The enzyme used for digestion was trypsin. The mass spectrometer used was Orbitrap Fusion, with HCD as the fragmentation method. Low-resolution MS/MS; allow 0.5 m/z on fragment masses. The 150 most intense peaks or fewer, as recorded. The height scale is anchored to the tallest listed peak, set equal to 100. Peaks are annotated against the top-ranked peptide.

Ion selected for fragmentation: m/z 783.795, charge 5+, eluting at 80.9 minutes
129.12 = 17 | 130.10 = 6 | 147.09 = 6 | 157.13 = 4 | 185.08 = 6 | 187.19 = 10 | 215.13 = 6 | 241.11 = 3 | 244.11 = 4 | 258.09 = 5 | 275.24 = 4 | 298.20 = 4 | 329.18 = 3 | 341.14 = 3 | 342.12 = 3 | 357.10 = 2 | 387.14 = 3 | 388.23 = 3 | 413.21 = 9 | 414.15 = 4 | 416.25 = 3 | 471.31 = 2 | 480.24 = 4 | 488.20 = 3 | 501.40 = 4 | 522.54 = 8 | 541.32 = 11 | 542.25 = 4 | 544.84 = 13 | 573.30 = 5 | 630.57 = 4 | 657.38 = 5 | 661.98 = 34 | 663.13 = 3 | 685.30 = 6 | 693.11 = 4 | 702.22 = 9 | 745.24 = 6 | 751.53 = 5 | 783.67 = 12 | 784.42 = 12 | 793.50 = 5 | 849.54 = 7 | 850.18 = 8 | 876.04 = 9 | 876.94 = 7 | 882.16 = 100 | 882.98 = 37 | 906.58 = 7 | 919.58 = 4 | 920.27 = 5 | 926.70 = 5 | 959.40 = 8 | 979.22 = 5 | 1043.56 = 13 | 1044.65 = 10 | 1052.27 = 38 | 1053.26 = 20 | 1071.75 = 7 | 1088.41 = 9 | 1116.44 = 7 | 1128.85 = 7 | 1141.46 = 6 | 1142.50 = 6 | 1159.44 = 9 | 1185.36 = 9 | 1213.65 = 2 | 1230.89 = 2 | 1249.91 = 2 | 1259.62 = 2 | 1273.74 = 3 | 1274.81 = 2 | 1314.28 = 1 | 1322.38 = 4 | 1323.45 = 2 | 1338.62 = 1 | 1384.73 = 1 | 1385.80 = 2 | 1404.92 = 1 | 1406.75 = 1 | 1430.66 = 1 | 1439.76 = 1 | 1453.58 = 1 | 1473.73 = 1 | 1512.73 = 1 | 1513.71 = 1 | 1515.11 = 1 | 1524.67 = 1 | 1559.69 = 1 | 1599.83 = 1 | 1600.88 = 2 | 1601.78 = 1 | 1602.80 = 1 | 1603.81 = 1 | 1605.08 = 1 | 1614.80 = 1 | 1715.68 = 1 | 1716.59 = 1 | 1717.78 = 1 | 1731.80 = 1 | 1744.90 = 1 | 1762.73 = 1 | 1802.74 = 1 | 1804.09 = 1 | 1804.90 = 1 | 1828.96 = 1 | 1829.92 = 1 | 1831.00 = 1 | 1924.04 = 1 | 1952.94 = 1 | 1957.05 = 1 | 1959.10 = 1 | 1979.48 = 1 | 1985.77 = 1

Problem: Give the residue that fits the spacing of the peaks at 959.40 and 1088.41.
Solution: It works out to 129.01, which fits glutamate (E) (residue mass 129.04).

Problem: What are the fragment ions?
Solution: 147.09 y1 | 275.24 y2 | 501.40 y4 | 793.50 y6 | 906.58 y7 | 1043.56 y8 | 693.11 y12^2+ | 1052.27 y18^2+ | 1273.74 y22^2+ | 1322.38 y23^2+ | 215.13 b2 | 573.30 b5 | 702.22 b6 | 959.40 b8 | 1088.41 b9 | 544.84 b9^2+ | 1159.44 b10 | 129.12 y1-H2O | 258.09 y2-NH3 | 876.04 y23-H2O^3+ | 1185.36 y31-H2O^3+ | 1141.46 b10-H2O | 187.19 a2 | 882.16 y15^2+ or y23^3+ | 1044.65 y8 isotope

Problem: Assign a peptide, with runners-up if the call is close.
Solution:
  TLENDEEQEALPSLDKPGWYSQGNAVHLYELLKK	almost certain